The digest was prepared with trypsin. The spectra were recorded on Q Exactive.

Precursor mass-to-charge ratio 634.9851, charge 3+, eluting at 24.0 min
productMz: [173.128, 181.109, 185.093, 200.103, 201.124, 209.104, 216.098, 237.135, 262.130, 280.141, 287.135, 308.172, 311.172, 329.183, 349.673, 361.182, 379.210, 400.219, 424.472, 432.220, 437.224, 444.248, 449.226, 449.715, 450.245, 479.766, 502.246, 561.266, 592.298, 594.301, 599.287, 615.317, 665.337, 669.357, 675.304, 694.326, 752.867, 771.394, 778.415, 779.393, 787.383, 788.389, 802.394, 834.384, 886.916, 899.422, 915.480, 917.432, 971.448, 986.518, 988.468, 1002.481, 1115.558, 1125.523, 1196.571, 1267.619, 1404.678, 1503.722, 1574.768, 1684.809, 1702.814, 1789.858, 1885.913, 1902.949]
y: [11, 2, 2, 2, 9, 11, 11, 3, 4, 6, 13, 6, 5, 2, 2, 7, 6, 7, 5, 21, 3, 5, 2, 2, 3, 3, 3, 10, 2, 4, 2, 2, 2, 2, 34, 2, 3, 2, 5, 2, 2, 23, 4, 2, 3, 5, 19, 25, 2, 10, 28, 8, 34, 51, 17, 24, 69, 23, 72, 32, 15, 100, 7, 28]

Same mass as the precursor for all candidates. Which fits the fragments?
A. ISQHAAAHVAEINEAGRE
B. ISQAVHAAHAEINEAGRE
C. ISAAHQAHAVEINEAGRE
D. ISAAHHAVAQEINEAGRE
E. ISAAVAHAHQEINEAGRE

Selected: B, ISQAVHAAHAEINEAGRE. Looking at matched b and y ions, we get 15 for A, 20 for B, 11 for C, 11 for D and 11 for E.

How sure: very strong
Fragment annotation: 361.182 -> y(3); 432.220 -> y(4); 561.266 -> y(5); 675.304 -> y(6); 788.389 -> y(7); 917.432 -> y(8); 988.468 -> y(9); 1125.523 -> y(10); 1196.571 -> y(11); 1503.722 -> y(14); 1574.768 -> y(15); 1702.814 -> y(16); 1789.858 -> y(17); 201.124 -> b(2); 329.183 -> b(3); 400.219 -> b(4); 778.415 -> b(8); 915.480 -> b(9); 986.518 -> b(10); 1115.558 -> b(11); 287.135 -> y(2)-NH3; 899.422 -> y(8)-H2O; 971.448 -> y(9)-NH3; 694.326 -> y(13)-NH3 2+; 1684.809 -> y(16)-H2O; 886.916 -> y(17)-NH3 2+; 311.172 -> b(3)-H2O; 173.128 -> a(2); 1902.949 -> precursor; 181.109 -> internal HA-CO; 200.103 -> internal QA; 209.104 -> internal HA; 216.098 -> internal SQ; 237.135 -> internal VH; 280.141 -> internal HAA; 308.172 -> internal AVH; 379.210 -> internal AVHA